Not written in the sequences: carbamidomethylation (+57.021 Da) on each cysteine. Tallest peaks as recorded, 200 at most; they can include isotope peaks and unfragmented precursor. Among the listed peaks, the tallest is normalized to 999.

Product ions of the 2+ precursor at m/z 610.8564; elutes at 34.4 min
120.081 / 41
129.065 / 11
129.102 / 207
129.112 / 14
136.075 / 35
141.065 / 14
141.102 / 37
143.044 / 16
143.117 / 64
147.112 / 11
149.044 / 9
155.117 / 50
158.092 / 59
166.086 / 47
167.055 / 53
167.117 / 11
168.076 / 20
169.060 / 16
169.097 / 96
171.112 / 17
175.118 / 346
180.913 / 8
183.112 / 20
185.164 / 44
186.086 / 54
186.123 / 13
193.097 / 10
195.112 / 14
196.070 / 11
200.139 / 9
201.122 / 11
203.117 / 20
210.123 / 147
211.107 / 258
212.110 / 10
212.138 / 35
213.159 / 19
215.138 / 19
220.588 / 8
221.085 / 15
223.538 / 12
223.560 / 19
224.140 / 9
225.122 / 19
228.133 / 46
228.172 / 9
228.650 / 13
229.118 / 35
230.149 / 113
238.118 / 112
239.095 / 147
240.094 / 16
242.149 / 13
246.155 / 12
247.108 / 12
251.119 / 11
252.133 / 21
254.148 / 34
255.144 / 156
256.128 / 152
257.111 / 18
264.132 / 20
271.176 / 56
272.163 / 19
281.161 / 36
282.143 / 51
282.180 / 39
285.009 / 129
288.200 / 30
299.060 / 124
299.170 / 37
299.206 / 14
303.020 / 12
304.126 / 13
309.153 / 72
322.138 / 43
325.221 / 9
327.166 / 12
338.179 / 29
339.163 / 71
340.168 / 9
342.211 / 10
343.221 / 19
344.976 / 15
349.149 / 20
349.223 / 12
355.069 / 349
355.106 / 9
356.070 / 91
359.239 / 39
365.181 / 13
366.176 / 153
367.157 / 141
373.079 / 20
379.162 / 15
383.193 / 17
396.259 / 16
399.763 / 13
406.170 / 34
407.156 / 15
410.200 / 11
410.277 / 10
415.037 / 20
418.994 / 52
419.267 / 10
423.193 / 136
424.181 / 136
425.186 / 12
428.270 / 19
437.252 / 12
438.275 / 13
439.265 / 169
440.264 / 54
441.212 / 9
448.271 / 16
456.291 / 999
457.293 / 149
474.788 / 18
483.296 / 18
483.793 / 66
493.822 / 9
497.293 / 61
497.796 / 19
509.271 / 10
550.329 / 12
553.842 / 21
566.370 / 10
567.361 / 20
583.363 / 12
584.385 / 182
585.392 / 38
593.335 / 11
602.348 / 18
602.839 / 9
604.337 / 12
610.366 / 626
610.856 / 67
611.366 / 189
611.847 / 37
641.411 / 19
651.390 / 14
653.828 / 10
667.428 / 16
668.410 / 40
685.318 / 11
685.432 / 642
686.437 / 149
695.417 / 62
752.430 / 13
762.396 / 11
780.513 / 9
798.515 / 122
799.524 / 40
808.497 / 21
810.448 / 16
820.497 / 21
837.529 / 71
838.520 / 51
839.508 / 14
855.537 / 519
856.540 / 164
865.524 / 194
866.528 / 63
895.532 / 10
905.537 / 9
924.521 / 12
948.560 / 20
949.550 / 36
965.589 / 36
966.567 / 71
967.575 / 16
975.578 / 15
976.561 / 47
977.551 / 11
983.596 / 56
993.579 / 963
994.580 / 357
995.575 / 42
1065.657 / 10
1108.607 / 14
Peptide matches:
* KRYDLSVLAR | likely, 75%
* something unlisted | long shot, 25%
Identified fragments: [(175.118, "y1 +R"), (246.155, "y2 +A"), (359.239, "y3 +L"), (448.271, "b3 +KRY"), (975.578, "b8"), (158.092, "y1-NH3"), (342.211, "y3-NH3"), (641.411, "y6-NH3"), (602.348, "precursor-NH3 2+"), (610.856, "precursor 2+"), (129.112, "imm. R"), (136.075, "imm. Y")]

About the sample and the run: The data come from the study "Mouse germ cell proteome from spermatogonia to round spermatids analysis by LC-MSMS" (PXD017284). Sampled organism(s): Mus musculus. Recorded for this sample: material: male germ cells; fraction: fraction 3. Protein cleavage by trypsin. For these measurements the instrument was Q Exactive HF and fragmentation was done by HCD.